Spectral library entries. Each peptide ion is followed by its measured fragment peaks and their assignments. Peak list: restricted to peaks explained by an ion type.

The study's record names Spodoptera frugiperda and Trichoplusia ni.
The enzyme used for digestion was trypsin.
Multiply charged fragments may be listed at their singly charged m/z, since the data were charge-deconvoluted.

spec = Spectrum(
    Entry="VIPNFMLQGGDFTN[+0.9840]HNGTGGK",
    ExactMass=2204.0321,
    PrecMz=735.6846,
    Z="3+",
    msms=[
    (120.081,357,"imm(F)"),
    (185.165,802,"a_2"),
    (212.104,737,"internal PN"),
    (213.160,231,"b_2"),
    (242.150,100,"internal LQ"),
    (261.157,159,"y_3"),
    (279.116,158,"internal FM"),
    (359.172,922,"internal PNF"),
    (419.227,243,"y_5"),
    (490.213,476,"internal PNFM"),
    (533.270,396,"y_6"),
    (603.297,151,"internal PNFML"),
    (670.326,637,"y_7"),
    (686.793,168,"y_14-H2O++"),
    (752.353,237,"y_15++"),
    (785.353,704,"y_8"),
    (886.404,286,"y_9"),
    (1033.467,171,"y_10"),
    (1205.514,101,"y_12"),
    (1244.537,215,"y_13-H2O"),
    (1262.545,324,"y_13"),
    (1373.573,250,"y_14-NH3"),
    (1503.690,161,"y_15"),
    (1975.860,142,"y_19-NH3"),
    (1992.898,999,"y_19")
]
)
Reliability: 0.98

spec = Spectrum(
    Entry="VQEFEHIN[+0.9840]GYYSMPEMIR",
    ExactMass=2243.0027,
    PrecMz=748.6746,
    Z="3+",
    msms=[
    (136.076,289,"imm(Y)"),
    (175.119,81,"y_1"),
    (211.108,33,"b_2-NH3"),
    (217.137,134,"internal MI-CO"),
    (228.134,97,"b_2"),
    (245.132,94,"internal MI"),
    (419.244,38,"y_3"),
    (548.290,65,"y_4"),
    (628.318,29,"y_5-NH3"),
    (645.339,999,"y_5"),
    (776.379,114,"y_6"),
    (863.414,400,"y_7"),
    (1026.482,207,"y_8"),
    (1055.481,119,"b_9"),
    (1172.528,91,"y_9-NH3"),
    (1218.539,187,"b_10"),
    (1246.556,126,"y_10"),
    (1450.634,59,"b_12-H2O"),
    (1474.675,93,"y_12")
]
)
Reliability: 0.95

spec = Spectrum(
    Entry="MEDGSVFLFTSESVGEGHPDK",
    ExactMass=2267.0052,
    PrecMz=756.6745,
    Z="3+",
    msms=[
    (120.081,427,"imm(F)"),
    (129.103,885,"y_1-H2O"),
    (130.086,119,"y_1-NH3"),
    (147.113,435,"y_1"),
    (173.056,129,"internal DG"),
    (187.107,120,"internal SV"),
    (233.095,728,"a_2"),
    (244.129,142,"y_2-H2O"),
    (260.089,186,"internal DGS"),
    (261.091,418,"b_2"),
    (261.159,599,"internal FL"),
    (359.193,371,"y_3"),
    (381.154,174,"internal GEGH"),
    (739.336,999,"y_7"),
    (825.400,148,"y_15++"),
    (838.415,526,"y_8"),
    (925.452,611,"y_9"),
    (1054.487,165,"y_10"),
    (1141.508,861,"y_11"),
    (1242.564,670,"y_12"),
    (1389.614,719,"y_13"),
    (1502.725,198,"y_14")
]
)
Reliability: 0.99

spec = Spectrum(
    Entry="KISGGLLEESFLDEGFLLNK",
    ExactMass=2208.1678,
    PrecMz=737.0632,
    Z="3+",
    msms=[
    (120.081,585,"imm(F)"),
    (129.102,120,"y_1-H2O"),
    (201.124,54,"internal IS"),
    (261.157,440,"y_2"),
    (374.241,354,"y_3"),
    (449.166,85,"internal DEGF"),
    (487.325,195,"y_4"),
    (556.350,105,"b_6"),
    (669.432,256,"b_7"),
    (691.414,416,"y_6"),
    (798.477,182,"b_8"),
    (820.452,187,"y_7"),
    (927.515,112,"b_9"),
    (935.484,999,"y_8"),
    (996.535,605,"b_10-H2O"),
    (1014.548,401,"b_10"),
    (1048.567,437,"y_9"),
    (1161.606,572,"b_11")
]
)
Reliability: 0.99